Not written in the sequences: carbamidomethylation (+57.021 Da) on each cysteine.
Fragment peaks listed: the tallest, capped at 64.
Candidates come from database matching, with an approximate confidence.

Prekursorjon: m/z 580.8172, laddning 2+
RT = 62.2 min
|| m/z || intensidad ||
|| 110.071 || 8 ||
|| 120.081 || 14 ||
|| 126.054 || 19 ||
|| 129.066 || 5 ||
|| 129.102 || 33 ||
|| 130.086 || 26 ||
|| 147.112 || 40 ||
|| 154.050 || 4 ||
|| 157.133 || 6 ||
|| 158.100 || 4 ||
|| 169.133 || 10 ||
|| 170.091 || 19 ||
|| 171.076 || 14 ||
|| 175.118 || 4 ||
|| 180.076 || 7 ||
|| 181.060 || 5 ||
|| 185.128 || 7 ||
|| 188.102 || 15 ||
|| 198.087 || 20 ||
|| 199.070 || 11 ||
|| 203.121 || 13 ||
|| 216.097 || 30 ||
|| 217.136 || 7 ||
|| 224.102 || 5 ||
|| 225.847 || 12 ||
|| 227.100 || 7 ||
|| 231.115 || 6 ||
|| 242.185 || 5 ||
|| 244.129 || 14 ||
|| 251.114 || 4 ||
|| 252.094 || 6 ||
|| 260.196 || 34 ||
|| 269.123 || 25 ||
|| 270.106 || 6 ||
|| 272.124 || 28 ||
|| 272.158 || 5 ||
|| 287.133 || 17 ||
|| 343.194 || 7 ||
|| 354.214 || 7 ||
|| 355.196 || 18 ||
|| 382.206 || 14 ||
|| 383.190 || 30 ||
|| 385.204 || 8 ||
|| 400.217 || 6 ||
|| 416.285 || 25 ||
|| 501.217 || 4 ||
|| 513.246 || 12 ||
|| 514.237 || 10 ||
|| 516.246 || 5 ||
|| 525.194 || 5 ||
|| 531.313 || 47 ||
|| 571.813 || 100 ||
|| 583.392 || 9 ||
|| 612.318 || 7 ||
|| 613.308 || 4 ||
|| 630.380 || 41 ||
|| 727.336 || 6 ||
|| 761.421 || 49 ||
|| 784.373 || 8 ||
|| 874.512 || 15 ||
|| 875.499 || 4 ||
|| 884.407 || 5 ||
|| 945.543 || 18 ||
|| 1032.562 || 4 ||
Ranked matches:
* QSALMVN(+0.98)GVLK - 0.99
PTMs: deamidation on N7
Elemental formula: C50H89N13O16S
Monoisotopic mass: 1159.6271 Da
Matched intensity: 76%
Cleavages seen: 9 of 10
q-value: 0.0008
From protein: SWI/SNF-related matrix-associated actin-dependent regulator of chromatin subfamily A member 4 (SMARCA4, P51532)
Observed mass: 1159.620 Da
Peak assignments: {"129.102": "y1-18", "130.086": "y1-17", "147.112": "y1", "157.133": "int(AL-28)", "185.128": "int(AL)", "188.102": "a2", "198.087": "b2-18", "199.070": "b2-17", "203.121": "int(MV-28)", "216.097": "b2", "231.115": "int(MV)", "242.185": "y2-18", "260.196": "y2", "269.123": "b3-18", "270.106": "b3-17", "272.124": "int(VN(+0.98)G)", "272.158": "int(SAL)", "287.133": "b3", "382.206": "b4-18", "383.190": "b4-17", "385.204": "int(N(+0.98)GVL)", "400.217": "b4", "416.285": "y4", "513.246": "b5-18", "514.237": "b5-17", "531.313": "y5", "571.813": "precursor-18^2+", "612.318": "b6-18", "630.380": "y6", "727.336": "b7-18", "761.421": "y7", "784.373": "b8-18", "874.512": "y8", "884.407": "b9-17", "945.543": "y9", "1032.562": "y10"}

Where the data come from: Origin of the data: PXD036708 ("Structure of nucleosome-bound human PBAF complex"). The sample material stems from Homo sapiens. Sample details: strain: Expi293F; material: purified recombinant PBAF complex bound to acetylated nucleosome; treatment: DSS cross-linking with ADP-BeF3. The peptides result from digestion with trypsin. MS instrument: Q Exactive | fragmentation: HCD.